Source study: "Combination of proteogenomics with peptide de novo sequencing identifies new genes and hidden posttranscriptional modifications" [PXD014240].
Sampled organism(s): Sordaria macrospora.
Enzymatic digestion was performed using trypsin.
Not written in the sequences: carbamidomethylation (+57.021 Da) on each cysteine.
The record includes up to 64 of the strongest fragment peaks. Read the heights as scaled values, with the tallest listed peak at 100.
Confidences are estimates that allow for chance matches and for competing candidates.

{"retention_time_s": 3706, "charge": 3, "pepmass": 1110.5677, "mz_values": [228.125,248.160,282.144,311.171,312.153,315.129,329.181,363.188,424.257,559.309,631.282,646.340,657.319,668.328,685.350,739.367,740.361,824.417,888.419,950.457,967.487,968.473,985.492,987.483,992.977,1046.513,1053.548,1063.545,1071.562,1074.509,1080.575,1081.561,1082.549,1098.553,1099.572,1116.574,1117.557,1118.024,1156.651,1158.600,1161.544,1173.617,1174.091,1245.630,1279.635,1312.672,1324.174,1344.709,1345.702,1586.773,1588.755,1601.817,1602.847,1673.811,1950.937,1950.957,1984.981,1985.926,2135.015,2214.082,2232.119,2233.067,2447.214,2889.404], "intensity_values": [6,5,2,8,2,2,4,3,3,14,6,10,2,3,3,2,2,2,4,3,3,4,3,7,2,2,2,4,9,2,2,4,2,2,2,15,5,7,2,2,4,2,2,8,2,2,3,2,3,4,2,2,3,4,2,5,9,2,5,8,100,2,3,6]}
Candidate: NLTLNEAQTLPPSPHDTGVVSSPTNISPVDTK - 90%
Mods: none
Chemical formula: C143H233N39O52
Monoisotopic mass: 3328.6787 Da
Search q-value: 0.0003
Taxon: Sordaria macrospora
Measured neutral mass: 3328.681 Da
Termini: one end was not made by the enzyme
Order not shown by the fragments: N1-T3, L4-E6, A7-T9, P11-S13, P14-D16, T17-V19, P23-I26, P28-V29, T31-K32
Fragment annotation:
mz,ion
248.160,y2
363.188,y3
559.309,y5
646.340,y6
1071.562,y10
1158.600,y11
1245.630,y12
1344.709,y13
1601.817,y16
1950.957,y19
2232.119,y22
1116.574,y22²⁺
329.181,b3
685.350,b6
985.492,b9
1053.548,y10-H2O
2214.082,y22-H2O
311.171,b3-H2O
312.153,b3-NH3
424.257,b4-H2O
668.328,b6-NH3
739.367,b7-NH3
967.487,b9-H2O
968.473,b9-NH3
1080.575,b10-H2O
1081.561,b10-NH3
282.144,int PPS
315.129,int NEA
631.282,int PPSPHD
1345.702,y13 isotope